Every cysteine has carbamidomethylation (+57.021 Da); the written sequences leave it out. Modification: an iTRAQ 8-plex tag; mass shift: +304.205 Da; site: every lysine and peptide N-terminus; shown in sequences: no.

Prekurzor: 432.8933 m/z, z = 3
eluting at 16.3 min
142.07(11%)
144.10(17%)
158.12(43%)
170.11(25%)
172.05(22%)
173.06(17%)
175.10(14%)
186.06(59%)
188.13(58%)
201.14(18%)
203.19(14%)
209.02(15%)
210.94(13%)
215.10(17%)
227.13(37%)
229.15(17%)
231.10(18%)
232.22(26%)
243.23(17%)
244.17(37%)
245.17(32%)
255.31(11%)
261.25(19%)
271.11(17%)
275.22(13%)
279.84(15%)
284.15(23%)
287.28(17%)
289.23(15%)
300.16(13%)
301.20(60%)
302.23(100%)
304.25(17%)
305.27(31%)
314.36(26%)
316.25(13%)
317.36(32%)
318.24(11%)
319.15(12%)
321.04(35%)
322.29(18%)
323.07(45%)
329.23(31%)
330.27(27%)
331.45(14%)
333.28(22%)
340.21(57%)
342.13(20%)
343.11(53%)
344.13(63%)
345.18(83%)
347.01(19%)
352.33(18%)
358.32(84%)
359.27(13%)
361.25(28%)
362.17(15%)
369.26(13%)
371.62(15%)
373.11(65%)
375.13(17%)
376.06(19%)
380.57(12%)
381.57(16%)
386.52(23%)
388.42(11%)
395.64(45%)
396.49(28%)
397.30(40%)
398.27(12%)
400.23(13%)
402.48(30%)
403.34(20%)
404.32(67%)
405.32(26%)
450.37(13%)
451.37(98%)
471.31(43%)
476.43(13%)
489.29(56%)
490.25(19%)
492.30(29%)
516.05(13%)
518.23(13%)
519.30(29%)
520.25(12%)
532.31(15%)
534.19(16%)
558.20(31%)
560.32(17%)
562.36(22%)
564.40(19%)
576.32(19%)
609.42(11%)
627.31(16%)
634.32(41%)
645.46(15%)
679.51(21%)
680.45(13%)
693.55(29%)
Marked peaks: y1 = 175.10, y2 = 232.22, y3 = 345.18, b1 = 404.32, y5 = 489.29, y5 isotope = 490.25, b2 = 519.30, b2 isotope = 520.25, y6 = 576.32, b3 = 634.32
Ranked matches: {"VDDSSGSIGR": 0.99}
Mods: only the fixed ones
Elemental formula: C45[13C]7H89N16[15N]O21
Calculated mass: 1295.6624 Da
Bond coverage: 8 of 9
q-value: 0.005

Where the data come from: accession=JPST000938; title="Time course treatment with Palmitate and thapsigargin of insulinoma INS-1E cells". Source organism: Rattus rattus. Recorded for this sample: material: INS-1E insulinoma cells; strain: INS-1E. Proteolytic enzyme: trypsin. Fragmentation by CID; spectra measured on LTQ Orbitrap Velos. Low-resolution MS/MS; allow 0.5 m/z on fragment masses.